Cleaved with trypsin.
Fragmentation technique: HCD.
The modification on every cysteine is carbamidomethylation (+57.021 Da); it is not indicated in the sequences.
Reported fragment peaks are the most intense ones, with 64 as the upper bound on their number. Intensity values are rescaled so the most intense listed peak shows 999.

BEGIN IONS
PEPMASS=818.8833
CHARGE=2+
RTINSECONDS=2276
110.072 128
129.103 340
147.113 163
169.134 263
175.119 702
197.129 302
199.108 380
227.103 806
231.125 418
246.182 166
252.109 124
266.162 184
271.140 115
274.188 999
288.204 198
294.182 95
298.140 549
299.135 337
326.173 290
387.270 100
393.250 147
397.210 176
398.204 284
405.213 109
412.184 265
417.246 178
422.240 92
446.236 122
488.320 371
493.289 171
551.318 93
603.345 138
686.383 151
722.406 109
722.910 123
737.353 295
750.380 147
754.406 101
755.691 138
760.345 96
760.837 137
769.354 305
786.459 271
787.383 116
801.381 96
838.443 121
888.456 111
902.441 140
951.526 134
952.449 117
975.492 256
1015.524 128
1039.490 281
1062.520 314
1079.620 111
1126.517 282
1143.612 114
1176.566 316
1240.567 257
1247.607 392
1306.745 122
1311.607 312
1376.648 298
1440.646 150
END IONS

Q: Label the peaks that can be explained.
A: 175.119 y1 +R | 288.204 y2 +I | 387.270 y3 +V | 488.320 y4 +T | 603.345 y5 +D | 750.380 y6 +M[Oxidation] | 952.449 y7 +W[Oxidation] | 1039.490 y8 +S | 1126.517 y9 +S | 1240.567 y10 +N | 1311.607 y11 +A | 1440.646 y12 +E | 769.354 y13²⁺ +P | 197.129 b2 +VP | 326.173 b3 +E | 397.210 b4 +A | 686.383 y6-CH4SO | 888.456 y7-CH4SO | 975.492 y8-CH4SO | 1062.520 y9-CH4SO | 1176.566 y10-CH4SO | 1247.607 y11-CH4SO | 1376.648 y12-CH4SO | 737.353 y13-CH4SO²⁺ | 760.345 y13-H2O²⁺ | 760.837 y13-NH3²⁺ | 169.134 a2 | 298.140 int PEA | 412.184 int PEAN

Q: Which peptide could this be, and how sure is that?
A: VPEANSSW[Oxidation]M[Oxidation]DTVIR
Confidence in the match: 0.90

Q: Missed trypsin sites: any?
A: Missed sites: 0.